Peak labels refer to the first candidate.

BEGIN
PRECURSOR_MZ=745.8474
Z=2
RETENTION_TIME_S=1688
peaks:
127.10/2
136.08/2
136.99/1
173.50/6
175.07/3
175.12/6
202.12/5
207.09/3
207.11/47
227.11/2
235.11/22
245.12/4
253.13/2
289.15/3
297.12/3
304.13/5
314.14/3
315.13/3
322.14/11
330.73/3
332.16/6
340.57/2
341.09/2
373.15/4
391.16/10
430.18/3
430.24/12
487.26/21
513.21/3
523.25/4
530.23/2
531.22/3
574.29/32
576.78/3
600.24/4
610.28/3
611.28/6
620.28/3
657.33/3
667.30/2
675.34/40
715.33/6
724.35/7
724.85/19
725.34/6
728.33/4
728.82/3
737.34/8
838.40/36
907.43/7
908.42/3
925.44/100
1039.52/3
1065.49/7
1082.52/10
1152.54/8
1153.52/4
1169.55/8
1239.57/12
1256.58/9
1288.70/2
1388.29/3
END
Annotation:
y1 +R: 175.12
y4 +PGT: 430.24
y5 +G: 487.26
y6 +S: 574.29
y7 +T: 675.34
y8 +Y: 838.40
y9 +S: 925.44
y10 +R[Deamidated]: 1082.52
y11 +S: 1169.55
y12 +S: 1256.58
b2 +SF: 235.11
b3 +S: 322.14
y7-H2O: 657.33
y9-H2O: 907.43
y9-NH3: 908.42
y10-NH3: 1065.49
y11-NH3: 1152.54
y12-NH3: 1239.57
y12-NH3++: 620.28
b3-H2O: 304.13
b4-H2O: 391.16
a2: 207.11
precursor-NH3++: 737.34
internal-SS: 175.07
internal-SR[Deamidated]-H2O: 227.11
internal-SR[Deamidated]: 245.12
internal-SSR[Deamidated]-H2O: 314.14
internal-SSR[Deamidated]: 332.16
imm(Y): 136.08
Putative IDs: {"SFSSR[Deamidated]SYTSGPGTR": "highly likely, 90%"}
PTMs: citrullination on R5 | Formula: C62H95N19O24 | Matched intensity: 77% | Cleavages seen: 10 of 13 | Measured neutral mass: 1489.680 Da | Order not fixed by the main ion series: S1-F2, P11-T13

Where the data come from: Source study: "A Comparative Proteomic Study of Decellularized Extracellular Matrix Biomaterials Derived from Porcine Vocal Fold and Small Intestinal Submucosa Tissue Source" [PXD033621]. The analysed material came from Sus scrofa. Sample conditions: material: vocal fold; treatment: native (not decellularized). The digesting enzyme was trypsin. For these measurements the instrument was Orbitrap Fusion.